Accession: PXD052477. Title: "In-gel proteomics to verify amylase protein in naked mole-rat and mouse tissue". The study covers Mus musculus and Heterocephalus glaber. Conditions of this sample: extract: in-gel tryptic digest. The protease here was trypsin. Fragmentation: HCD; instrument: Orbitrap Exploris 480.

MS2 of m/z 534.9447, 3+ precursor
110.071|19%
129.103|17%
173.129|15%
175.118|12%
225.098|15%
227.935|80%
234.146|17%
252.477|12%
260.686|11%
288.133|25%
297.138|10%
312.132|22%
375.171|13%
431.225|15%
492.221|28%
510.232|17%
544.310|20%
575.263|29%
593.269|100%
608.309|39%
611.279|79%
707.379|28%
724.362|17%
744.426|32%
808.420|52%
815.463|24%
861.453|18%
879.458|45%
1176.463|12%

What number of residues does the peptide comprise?
15 residues long.

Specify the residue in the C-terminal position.
Residue: lysine (K).

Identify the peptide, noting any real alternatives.
- HSSPTTIATVM[Oxidation]NLSK, firm, 99%

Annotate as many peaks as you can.
mz,ion
110.071,immonium H
129.103,y1-H2O
225.098,b2
234.146,y2
297.138,b6-H2O++
312.132,b3
375.171,int. M[Oxidation]NL
431.225,y8-H2O++
492.221,b5-H2O
510.232,b5
544.310,y5-CH4SO
593.269,b6-H2O
608.309,y5
611.279,b6
707.379,y6
724.362,b7
744.426,y7-CH4SO
808.420,y7
815.463,y8-CH4SO
861.453,y8-H2O
879.458,y8

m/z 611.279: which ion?
m/z 611.279 is assigned as b6, that is, the first 6 residues (HSSPTT), charge 1+.

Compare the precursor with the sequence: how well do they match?
Expected m/z 534.9434; deviation +2.5 ppm.

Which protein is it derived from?
Peroxisomal bifunctional enzyme (EHHADH, A0A0P6JVW9, Heterocephalus glaber), residues 451 to 465; the same sequence is also encoded elsewhere (other genes: 1).

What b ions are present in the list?
b2, b3, b5, b6 and b7.